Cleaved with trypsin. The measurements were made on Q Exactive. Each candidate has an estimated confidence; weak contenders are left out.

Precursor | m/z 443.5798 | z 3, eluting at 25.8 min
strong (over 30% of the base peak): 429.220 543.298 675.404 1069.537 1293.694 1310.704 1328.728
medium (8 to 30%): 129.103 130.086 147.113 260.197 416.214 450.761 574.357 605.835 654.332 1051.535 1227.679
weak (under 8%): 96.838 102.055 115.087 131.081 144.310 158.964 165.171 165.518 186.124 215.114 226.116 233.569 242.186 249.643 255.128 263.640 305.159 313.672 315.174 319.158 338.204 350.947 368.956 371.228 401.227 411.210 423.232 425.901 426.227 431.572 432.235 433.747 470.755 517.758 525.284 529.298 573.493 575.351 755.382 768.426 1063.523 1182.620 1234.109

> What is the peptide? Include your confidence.
TGRNPQTGKEIK, probability 0.99

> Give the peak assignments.
147.113 [y1]; 260.197 [y2]; 574.357 [y5]; 675.404 [y6]; 338.204 [y6^2+]; 450.761 [y8^2+]; 1227.679 [y11]; 315.174 [b3]; 429.220 [b4]; 215.114 [b4^2+]; 263.640 [b5^2+]; 654.332 [b6]; 755.382 [b7]; 470.755 [b9^2+]; 1069.537 [b10]; 1182.620 [b11]; 129.103 [y1-H2O]; 130.086 [y1-NH3]; 242.186 [y2-H2O]; 371.228 [y3-H2O]; 605.835 [y11-NH3^2+]; 411.210 [b4-H2O]; 255.128 [b5-NH3^2+]; 319.158 [b6-NH3^2+]; 1051.535 [b10-H2O]; 131.081 [a2]; 401.227 [a4]; 1328.728 [precursor]; 186.124 [int. GK]; 226.116 [int. PQ]; 416.214 [int. TGKE]; 102.055 [Imm-E]

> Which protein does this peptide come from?
DNA-binding protein HU-alpha (hupA, P0A1R6, Salmonella typhimurium), residues 59 to 70 (other genes whose proteins hold it: 1).

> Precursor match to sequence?
m/z (calc) = 443.5809; error = -2.4 ppm.

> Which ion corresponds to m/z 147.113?
Ion y1 is the peak at m/z 147.113: the last residue (K), charge 1+.